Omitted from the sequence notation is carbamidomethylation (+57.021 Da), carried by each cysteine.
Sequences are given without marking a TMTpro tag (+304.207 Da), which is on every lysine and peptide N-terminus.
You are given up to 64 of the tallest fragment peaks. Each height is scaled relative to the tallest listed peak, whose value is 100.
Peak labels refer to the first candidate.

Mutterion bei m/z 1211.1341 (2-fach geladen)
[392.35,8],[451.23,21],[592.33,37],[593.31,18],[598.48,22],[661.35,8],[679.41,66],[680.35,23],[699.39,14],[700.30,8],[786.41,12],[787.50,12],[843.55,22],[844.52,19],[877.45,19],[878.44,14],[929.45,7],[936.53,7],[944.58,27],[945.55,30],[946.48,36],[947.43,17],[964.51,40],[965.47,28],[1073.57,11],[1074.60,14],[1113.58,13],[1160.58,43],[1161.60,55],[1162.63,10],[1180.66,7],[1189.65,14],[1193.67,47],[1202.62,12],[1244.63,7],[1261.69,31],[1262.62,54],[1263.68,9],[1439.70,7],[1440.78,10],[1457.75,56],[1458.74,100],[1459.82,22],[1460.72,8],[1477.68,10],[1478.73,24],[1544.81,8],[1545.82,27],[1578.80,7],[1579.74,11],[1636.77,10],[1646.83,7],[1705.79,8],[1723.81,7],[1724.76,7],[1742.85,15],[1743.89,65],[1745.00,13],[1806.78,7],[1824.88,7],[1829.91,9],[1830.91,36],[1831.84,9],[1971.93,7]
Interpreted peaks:
392.35  b1
451.23  y1
592.33  b3
593.31  b3 13C
598.48  y2
661.35  b4-H2O
679.41  b4
680.35  b4 13C
699.39  y3
700.30  y3 13C
786.41  y4
843.55  y5
877.45  b6
878.44  b6 13C
936.53  a7
944.58  y6
946.48  b7-H2O
947.43  b7-H2O 13C
964.51  b7
965.47  b7 13C
1073.57  y7
1160.58  y8 or b9
1261.69  y9
1439.70  y11-H2O
1440.78  y11-NH3
1457.75  y11
1477.68  b12
1544.81  y12
1578.80  b13
1742.85  y14
1806.78  b16-NH3
1829.91  y15
Call: SAESPTSPVTSETGSTFK
Confidence: 99%
Competing matches: none
Modifications: only the fixed ones
Molecular formula: C92[13C]14H171N21[15N]4O38
Calculated mass: 2420.2568 Da
Precursor mass error: -1.3 ppm
Neutral mass: 2420.254 Da
Residues the ladder does not order: A2-E3, P5-T6, P8-V9, T10-S11

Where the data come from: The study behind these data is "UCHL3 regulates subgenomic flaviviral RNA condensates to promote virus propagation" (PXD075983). The sample was obtained from Homo sapiens. The sample: strain: HEK293; material: streptavidin pulldown of cell lysate; extract: biotinylated proteins (BASU proximity labelling, streptavidin enrichment); mixed conditions: ZIKV sfRNA-BoxB or control RNA motif, Zika virus or mock infection. Protein digestion was performed with trypsin. Acquisition details: instrument Q Exactive HF, fragmentation CID. Fragment m/z values are accurate only to about 0.5.